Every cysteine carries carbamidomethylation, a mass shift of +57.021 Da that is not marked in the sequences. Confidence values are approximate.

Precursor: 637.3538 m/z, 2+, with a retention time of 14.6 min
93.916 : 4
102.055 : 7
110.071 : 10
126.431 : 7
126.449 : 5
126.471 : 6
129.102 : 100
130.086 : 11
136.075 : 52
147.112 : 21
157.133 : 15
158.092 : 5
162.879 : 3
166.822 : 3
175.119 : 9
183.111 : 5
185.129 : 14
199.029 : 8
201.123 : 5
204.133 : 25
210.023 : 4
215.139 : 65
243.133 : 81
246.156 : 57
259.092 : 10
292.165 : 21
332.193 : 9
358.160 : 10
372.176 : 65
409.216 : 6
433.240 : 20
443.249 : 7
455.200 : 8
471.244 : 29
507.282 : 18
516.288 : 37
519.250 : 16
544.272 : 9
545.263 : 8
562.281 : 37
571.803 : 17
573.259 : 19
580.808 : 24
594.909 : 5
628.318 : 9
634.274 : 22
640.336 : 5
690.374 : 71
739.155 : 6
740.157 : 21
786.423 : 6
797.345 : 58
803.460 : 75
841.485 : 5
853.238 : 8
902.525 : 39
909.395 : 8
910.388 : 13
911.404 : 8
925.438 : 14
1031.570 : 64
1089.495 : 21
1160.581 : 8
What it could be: {"LEEVIKETQGK": "99%"}
PTMs: none
Calculated mass: 1272.6925 Da
Explained intensity: 63%
Cleavages seen: 10 of 10
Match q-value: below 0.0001
Protein: Prefoldin subunit 6 (SMACR_07469, A0A8S8ZHB4)
Organism: Sordaria macrospora
Precursor neutral mass: 1272.693 Da
Identified fragments: imm E (102.06) | y1-H2O+ (129.10) | y1-NH3+ (130.09) | y1+ (147.11) | y2+ (204.13) | a2+ (215.14) | b2+ (243.13) | int EE (259.09) | y3+ (332.19) | int EEV (358.16) | b3+ (372.18) | y4+ (433.24) | y8-NH3++ (443.25) | b4+ (471.24) | y9-H2O++ (507.28) | y9++ (516.29) | y5-H2O+ (544.27) | y5+ (562.28) | y10-H2O++ (571.80) | y10++ (580.81) | y6+ (690.37) | y7+ (803.46) | y8+ (902.53) | y9+ (1031.57)

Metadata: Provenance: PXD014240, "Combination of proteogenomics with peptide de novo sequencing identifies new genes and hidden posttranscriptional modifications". Species of origin: Sordaria macrospora. Experimental condition: strain: R19027 (wild type); genotype: wild type; genome: PRJNA391581; material: mycelium; time: 7 days; medium: BMM liquid medium; method: trypsin digestion, pH 8. The enzyme used for digestion was trypsin.